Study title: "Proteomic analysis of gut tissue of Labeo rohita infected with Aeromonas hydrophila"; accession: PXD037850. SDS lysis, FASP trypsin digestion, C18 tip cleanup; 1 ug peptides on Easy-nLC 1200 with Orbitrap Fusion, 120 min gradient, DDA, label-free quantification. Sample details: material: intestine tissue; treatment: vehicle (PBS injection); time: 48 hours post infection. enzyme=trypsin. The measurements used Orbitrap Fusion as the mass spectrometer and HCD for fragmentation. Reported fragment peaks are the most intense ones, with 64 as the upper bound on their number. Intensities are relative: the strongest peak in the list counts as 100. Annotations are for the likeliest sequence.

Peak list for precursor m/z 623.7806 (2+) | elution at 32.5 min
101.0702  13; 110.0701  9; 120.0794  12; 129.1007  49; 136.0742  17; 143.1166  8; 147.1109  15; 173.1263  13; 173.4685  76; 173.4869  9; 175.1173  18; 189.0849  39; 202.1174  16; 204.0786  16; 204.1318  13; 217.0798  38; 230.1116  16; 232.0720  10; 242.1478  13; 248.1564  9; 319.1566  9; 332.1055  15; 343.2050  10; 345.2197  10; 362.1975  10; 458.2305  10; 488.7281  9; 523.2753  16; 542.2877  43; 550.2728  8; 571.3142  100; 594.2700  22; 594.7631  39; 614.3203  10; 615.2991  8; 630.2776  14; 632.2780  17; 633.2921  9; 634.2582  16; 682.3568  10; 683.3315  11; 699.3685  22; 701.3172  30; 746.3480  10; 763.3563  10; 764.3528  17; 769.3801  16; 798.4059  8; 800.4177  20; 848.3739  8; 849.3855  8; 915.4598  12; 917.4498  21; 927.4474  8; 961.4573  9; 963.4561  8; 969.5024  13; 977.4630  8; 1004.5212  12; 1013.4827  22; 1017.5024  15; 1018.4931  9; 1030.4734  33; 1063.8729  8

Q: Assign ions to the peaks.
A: y5 (571.3142); a2 (189.0849); b2 (217.0798); y9 (1030.4734); y6 (699.3685); y7 (800.4177); y1 (175.1173); b3 (332.1055); imm. Q (101.0702); y3 (345.2197); y8²⁺ (458.2305)

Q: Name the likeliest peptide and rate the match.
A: {"SEDDTQPEGLR": 0.99}

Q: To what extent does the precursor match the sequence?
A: Calculation gives m/z 623.7809, hence an error of -0.5 ppm.

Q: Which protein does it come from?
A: Splicing factor, proline- and glutamine-rich (H4Q32_006128, A0ABQ8LQ81), residues 172 to 182.

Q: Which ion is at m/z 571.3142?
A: m/z 571.3142: y5, the last 5 residues (PEGLR), charge 1+.